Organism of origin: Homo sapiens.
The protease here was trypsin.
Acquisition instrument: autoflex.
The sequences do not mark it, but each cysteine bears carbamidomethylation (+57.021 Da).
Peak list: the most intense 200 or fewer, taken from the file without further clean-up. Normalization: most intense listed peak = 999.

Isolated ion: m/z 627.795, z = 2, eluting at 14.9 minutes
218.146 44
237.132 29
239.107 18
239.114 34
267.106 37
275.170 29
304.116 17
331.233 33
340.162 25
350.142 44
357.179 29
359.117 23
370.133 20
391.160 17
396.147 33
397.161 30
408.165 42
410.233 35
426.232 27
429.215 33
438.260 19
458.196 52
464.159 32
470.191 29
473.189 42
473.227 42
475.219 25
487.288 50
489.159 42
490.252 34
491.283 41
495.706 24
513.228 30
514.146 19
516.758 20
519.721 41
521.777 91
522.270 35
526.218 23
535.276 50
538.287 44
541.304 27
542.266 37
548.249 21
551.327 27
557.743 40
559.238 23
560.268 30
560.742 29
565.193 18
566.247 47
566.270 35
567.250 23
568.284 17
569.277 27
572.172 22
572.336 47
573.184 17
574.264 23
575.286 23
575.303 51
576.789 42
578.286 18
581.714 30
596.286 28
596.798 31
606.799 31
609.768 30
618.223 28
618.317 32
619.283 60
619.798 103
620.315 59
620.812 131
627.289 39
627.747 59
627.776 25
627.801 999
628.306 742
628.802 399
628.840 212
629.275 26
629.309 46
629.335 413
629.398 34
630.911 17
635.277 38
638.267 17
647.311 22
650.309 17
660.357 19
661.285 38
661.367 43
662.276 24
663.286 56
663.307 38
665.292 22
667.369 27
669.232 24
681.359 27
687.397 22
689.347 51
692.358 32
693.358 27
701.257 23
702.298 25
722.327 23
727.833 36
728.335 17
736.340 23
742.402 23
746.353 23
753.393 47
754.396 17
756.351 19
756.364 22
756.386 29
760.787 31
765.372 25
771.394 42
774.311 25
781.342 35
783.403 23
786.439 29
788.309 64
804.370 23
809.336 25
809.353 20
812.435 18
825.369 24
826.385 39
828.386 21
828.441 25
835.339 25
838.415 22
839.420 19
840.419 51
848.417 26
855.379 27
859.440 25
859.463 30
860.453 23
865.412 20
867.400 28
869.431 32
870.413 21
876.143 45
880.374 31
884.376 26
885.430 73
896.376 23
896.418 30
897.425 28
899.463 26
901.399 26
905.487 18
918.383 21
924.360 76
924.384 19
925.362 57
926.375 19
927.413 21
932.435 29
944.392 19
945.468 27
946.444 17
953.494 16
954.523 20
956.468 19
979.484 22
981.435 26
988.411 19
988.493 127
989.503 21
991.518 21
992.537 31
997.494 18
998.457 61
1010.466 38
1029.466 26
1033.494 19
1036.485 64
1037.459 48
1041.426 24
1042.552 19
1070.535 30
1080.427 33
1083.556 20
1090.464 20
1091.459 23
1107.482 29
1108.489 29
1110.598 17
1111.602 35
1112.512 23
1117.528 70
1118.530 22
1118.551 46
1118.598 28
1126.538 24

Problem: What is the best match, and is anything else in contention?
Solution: HEEGLNEDLAK
Posterior probability: 99%
Other possibilities: none

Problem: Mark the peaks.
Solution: y(2) (218.15), a(2) (239.11), b(2) (267.11), y(3) (331.23), internal LNE (357.18), internal NED (359.12), b(3) (396.15), b(5)-H2O (548.25), b(5) (566.25), b(5) isotope (567.25), y(5) (575.30), precursor-NH3²⁺ (619.28), precursor²⁺ (627.80), precursor²⁺ isotope (628.31), precursor²⁺ 2nd isotope (628.80), precursor²⁺ 3rd isotope (629.31), b(6)-H2O (662.28), b(6)-NH3 (663.29), y(6) (689.35), a(7) (781.34), b(7) (809.34), y(8) (859.46), a(8) (896.38), b(8) (924.36), b(8) isotope (925.36), y(9) (988.49), y(9) isotope (989.50), b(9) (1037.46), b(10)-H2O (1090.46), b(10)-NH3 (1091.46), b(10) (1108.49), y(10) (1117.53), y(10) isotope (1118.53)

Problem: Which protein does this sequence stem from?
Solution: SNF-related serine/threonine-protein kinase (SNRK, Q9NRH2), residues 107 to 117.

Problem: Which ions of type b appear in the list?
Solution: b2, b3, b5, b7, b8, b9 and b10.